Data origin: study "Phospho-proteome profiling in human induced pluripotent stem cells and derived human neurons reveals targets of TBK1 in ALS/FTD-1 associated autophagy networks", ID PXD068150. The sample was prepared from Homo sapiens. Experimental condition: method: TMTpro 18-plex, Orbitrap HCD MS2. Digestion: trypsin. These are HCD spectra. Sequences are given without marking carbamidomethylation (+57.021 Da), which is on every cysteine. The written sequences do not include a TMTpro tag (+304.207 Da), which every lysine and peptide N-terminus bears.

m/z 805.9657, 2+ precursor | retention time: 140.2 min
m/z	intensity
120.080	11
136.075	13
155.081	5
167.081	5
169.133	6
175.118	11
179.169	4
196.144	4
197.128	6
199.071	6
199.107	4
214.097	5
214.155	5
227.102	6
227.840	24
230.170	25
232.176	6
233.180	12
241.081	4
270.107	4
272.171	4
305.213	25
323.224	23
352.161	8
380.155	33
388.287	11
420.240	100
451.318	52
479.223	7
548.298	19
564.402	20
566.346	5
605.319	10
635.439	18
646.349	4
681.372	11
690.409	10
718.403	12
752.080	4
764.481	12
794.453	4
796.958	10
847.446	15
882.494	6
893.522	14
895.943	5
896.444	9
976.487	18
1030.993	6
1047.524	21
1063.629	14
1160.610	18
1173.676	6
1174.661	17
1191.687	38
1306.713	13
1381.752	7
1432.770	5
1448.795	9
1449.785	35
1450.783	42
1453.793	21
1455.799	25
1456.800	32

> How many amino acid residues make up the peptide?
Residue count: 9.

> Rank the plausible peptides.
N[Deamidated]QGIEEALK (99%)

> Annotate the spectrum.
420.240 (b1+), 451.318 (y1+), 1191.687 (y8+), 305.213 (cleaved tag), 1047.524 (b7+), 564.402 (y2+), 548.298 (b2+), 976.487 (b6+), 635.439 (y3+), 1160.610 (b8+), 1174.661 (y8-NH3+), 847.446 (b5+), 893.522 (y5+), 1063.629 (y7+), 764.481 (y4+), 718.403 (b4+), 690.409 (a4+), 796.958 (parent-H2O++), 605.319 (b3+), 1173.676 (y8-H2O+)

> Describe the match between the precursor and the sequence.
The calculated m/z equals 805.9659; accordingly, the error equals -0.2 ppm.

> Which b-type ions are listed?
b1, b2, b3, b4, b5, b6, b7 and b8.

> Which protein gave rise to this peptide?
Vinculin (VCL, P18206), residues 220 to 228.

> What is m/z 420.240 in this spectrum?
The ion b1+ gives the peak at m/z 420.240; it corresponds to the first residue (N), charge 1+.